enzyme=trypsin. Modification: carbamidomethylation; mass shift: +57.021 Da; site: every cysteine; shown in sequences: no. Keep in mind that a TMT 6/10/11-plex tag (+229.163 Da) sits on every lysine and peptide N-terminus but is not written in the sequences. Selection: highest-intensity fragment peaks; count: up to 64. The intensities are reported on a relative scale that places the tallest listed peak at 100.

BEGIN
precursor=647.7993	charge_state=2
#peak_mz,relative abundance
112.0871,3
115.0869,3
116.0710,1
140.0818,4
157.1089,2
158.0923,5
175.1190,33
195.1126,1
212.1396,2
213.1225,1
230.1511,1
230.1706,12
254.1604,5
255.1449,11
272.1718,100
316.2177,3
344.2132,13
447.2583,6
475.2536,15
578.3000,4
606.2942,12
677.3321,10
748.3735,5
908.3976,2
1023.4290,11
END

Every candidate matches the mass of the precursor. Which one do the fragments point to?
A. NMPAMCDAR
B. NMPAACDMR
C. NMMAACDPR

Candidate C: NMMAACDPR. For the b and y ions, the match counts are 3 for A, 3 for B and 9 for C.

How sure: confident, 99%
Peak identities: 112.0871 is imm(R-NH3), 157.1089 is y1-H2O, 158.0923 is y1-NH3, 175.1190 is y1, 230.1706 is intact tag, 254.1604 is y2-H2O, 255.1449 is y2-NH3, 272.1718 is y2, 316.2177 is a1, 344.2132 is b1, 447.2583 is a2, 475.2536 is b2, 578.3000 is a3, 606.2942 is b3, 677.3321 is b4, 748.3735 is b5, 908.3976 is b6, 1023.4290 is b7